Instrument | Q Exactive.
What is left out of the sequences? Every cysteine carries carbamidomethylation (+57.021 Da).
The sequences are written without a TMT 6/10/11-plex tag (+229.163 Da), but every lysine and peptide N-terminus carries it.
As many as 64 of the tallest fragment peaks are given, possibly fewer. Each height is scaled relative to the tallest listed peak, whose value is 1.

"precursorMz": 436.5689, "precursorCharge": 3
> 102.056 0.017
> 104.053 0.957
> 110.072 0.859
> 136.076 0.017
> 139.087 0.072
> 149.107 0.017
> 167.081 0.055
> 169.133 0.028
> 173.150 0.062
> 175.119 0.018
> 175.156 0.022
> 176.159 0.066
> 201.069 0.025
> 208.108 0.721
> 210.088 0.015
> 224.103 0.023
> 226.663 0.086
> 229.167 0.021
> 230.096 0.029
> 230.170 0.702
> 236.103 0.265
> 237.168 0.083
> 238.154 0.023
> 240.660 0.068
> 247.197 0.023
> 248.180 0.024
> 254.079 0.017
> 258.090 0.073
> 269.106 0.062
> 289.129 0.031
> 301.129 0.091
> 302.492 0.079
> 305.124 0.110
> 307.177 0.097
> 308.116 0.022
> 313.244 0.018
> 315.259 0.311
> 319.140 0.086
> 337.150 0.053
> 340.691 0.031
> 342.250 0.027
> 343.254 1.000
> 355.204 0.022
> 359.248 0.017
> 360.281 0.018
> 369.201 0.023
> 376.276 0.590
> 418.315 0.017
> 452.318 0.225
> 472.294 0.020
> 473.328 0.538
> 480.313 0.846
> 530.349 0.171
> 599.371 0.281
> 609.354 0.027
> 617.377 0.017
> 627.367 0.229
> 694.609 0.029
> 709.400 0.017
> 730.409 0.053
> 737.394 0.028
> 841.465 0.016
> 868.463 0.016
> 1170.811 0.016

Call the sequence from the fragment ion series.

Precursor record: m/z 436.5689 | charge 3+ | neutral mass 1306.685 Da.

Stepping through the y ions from the C-terminus, beginning from water plus a proton (19.018):
y1 376.276: +357.258 = K(+229.16)
y2 473.328: +97.052 = P
y3 530.349: +57.021 = G
End of the y ladder to MH+: 777.34 = an unassigned stretch

b ladder, read from the N-terminal end, beginning with a proton (1.007):
b1 343.254: +342.247 = L/I with the terminal +229.16
b2 480.313: +137.059 = H

Between the cleavages of b 480.313 and y 530.349, by the precursor mass: 298.04 = an unassigned stretch

These singly charged ions give only part of the sequence: LH<298.04>GPK. Any L could be I.

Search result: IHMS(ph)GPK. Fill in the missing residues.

298.04 = MS(ph) (calculated 298.039)
Whole peptide: calculated 1306.687 Da, measured 1306.685.

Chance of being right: 99%
What each peak is:
  104.053 M immonium
  110.072 H immonium
  230.170 intact tag
  237.168 y2++
  240.660 b2++
  269.106 int. HM
  315.259 a1
  340.691 b4-H3PO4++
  343.254 b1
  359.248 y1-NH3
  369.201 b5-H3PO4++
  376.276 y1
  452.318 a2
  473.328 y2
  480.313 b2
  530.349 y3
  599.371 y4-H3PO4
  730.409 y5-H3PO4
  737.394 b5-H3PO4